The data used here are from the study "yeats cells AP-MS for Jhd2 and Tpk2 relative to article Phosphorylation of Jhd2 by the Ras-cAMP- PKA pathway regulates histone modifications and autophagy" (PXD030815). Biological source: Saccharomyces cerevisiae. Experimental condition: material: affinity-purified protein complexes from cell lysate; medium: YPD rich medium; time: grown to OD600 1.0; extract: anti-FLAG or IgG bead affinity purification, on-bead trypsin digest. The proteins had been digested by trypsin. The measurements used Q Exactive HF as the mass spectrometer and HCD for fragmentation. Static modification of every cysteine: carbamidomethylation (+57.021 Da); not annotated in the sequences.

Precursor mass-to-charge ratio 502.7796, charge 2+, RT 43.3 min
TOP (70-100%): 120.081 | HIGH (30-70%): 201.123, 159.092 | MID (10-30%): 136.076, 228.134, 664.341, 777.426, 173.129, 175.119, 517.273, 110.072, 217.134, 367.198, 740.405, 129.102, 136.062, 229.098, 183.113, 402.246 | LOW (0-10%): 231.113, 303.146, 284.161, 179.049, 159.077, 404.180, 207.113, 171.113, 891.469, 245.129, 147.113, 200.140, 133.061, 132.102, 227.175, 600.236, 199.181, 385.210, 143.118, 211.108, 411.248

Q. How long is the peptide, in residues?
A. Residue count: 8.

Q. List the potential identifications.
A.
1) LNLFDNLR 99%

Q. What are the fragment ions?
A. imm. F (120.081), y1 (175.119), a2 (200.140), b2-NH3 (211.108), b2 (228.134), y3 (402.246), y4 (517.273), y5 (664.341), y6 (777.426), y7 (891.469)

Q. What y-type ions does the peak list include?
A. y1, y3, y4, y5, y6 and y7.

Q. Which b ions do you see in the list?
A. b2.